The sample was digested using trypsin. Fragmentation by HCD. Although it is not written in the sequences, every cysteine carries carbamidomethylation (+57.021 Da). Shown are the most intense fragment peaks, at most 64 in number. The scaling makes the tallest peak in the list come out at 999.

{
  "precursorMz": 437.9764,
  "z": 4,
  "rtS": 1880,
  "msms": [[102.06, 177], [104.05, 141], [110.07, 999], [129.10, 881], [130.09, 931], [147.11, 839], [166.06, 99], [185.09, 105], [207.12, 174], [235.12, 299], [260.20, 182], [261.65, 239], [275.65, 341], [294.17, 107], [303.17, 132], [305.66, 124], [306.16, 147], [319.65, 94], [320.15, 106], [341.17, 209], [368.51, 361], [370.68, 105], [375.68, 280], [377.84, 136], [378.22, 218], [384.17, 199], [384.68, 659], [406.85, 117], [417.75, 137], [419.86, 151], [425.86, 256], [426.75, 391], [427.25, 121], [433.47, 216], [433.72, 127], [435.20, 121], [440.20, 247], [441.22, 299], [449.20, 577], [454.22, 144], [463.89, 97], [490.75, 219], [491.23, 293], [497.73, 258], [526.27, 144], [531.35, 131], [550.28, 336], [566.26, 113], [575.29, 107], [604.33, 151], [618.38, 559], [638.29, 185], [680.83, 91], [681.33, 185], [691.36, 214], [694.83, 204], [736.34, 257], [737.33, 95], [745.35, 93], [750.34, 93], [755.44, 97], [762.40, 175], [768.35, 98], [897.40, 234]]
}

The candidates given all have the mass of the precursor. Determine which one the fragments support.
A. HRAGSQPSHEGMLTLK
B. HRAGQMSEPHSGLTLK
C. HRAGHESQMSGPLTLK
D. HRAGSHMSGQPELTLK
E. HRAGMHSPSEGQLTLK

B; HRAGQMSEPHSGLTLK. Counting the matched b and y ions gives 8 for A, 24 for B, 7 for C, 7 for D and 8 for E.

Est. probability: 0.99
Explained peaks: 102.06 (E immonium), 104.05 (M immonium), 110.07 (H immonium), 129.10 (y1-H2O), 130.09 (y1-NH3), 147.11 (y1), 207.12 (internal-PH-CO), 235.12 (internal-PH), 260.20 (y2), 275.65 (b5++), 294.17 (b2), 341.17 (b6++), 375.68 (b7-H2O++), 377.84 (b10+++), 378.22 (y7++), 384.68 (b7++), 406.85 (b11+++), 417.75 (y8-H2O++), 425.86 (b12+++), 426.75 (y8++), 433.47 (precursor-H2O++++), 433.72 (precursor-H2O++++ isotope), 440.20 (b8-H2O++), 449.20 (b8++), 497.73 (b9++), 526.27 (y10-NH3++), 531.35 (y5), 550.28 (b5), 566.26 (b10++), 618.38 (y6), 638.29 (b12++), 681.33 (b6), 694.83 (b13++), 736.34 (b14-H2O++), 745.35 (b14++), 750.34 (b7-H2O), 755.44 (y7), 768.35 (b7), 897.40 (b8)